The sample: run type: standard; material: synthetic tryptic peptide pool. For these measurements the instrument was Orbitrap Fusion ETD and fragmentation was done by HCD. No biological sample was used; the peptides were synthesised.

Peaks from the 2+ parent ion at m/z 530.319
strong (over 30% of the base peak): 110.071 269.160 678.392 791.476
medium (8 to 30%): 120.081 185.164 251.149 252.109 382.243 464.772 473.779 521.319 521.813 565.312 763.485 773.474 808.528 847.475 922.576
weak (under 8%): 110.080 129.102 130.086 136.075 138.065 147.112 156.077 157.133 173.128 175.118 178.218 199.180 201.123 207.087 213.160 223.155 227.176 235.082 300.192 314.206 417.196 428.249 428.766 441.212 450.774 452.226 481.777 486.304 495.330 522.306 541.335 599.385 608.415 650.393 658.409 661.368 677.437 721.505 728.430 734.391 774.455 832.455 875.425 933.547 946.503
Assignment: HNSLLLLHL - 99%
Theoretical neutral mass: 1058.6237 Da; Explained intensity: 74%; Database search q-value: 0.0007; Neutral mass: 1058.623 Da; Specificity: one end was not made by the enzyme; Stretches of unproven order: none
Matched peaks: immonium H (110.071); y2 (269.160); b7 (791.476); b6 (678.392); b2 (252.109); b8 2+ (464.772); y8 (922.576); b5 (565.312); y7 (808.528); y2-H2O (251.149); p-NH3 2+ (521.813); p-H2O 2+ (521.319); a7 (763.485); y3 (382.243); b7-H2O (773.474); y4 (495.330); int. SLL (314.206); int. SL (201.123); b2-NH3 (235.082); int. LL-CO (199.180); b7-NH3 (774.455); b4 (452.226); int. SL-CO (173.128); b6-NH3 (661.368); y5 (608.415); a6 (650.393); int. LL (227.176); int. NSLL (428.249); p-NH3 2+ iso1 (522.306); y6 (721.505)